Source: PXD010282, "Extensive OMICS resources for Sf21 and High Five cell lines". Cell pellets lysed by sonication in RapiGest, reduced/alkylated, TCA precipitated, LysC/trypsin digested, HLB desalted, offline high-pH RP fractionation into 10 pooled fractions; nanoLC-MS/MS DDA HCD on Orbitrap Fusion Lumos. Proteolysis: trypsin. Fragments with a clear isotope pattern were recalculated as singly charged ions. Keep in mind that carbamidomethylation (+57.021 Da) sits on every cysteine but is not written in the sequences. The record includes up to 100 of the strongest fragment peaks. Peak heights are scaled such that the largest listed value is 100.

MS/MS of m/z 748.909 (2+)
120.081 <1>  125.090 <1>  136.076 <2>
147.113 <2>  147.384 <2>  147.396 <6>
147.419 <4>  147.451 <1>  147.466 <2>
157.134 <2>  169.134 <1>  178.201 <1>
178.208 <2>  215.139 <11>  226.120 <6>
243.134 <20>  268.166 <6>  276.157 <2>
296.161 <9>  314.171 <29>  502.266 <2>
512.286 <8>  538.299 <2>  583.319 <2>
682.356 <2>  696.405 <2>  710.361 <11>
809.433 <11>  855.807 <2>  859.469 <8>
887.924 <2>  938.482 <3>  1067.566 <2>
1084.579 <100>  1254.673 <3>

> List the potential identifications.
ELAVPQYLAHVEK
Estimated probability: 99%

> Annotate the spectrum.
136.08: Imm-Y, 147.11: y1, 215.14: a2, 226.12: int. PQ, 243.13: b2, 268.17: int. AVP, 276.16: y2, 296.16: b3-H2O, 314.17: b3, 502.27: int. PQYL, 512.29: y4, 583.32: y5, 696.41: y6, 710.36: int. PQYLAH, 859.47: y7, 1084.58: y9, 1254.67: y11

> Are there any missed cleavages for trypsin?
There are none.